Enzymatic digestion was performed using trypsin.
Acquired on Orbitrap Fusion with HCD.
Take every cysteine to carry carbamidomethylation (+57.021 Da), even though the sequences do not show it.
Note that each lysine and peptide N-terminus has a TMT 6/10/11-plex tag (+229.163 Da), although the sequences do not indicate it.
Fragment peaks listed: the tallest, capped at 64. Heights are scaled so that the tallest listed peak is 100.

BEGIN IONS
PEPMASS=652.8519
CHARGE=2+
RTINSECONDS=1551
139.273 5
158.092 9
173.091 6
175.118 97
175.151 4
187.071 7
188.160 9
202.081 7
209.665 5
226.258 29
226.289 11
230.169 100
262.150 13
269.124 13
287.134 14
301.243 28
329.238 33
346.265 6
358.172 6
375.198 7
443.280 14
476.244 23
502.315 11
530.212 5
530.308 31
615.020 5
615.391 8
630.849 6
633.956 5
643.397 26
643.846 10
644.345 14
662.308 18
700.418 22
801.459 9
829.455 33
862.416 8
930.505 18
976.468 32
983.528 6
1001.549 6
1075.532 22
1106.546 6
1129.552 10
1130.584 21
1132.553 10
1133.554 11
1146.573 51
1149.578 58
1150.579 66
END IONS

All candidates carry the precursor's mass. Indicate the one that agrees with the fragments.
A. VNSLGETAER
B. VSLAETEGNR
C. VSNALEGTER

(A)

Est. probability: 99%
Marked peaks: 158.092: y1-NH3; 173.091: int(TA); 175.118: y1; 187.071: int(GE); 202.081: int(NS); 230.169: cleaved tag; 287.134: y2-NH3; 301.243: a1; 329.238: b1; 358.172: y3-NH3; 375.198: y3; 443.280: b2; 476.244: y4; 502.315: a3; 530.308: b3; 643.397: b4; 643.846: parent-H2O++; 644.345: parent-NH3++; 662.308: y6; 700.418: b5; 801.459: a6; 829.455: b6; 862.416: y8; 930.505: b7; 976.468: y9; 983.528: b8-H2O; 1001.549: b8; 1130.584: b9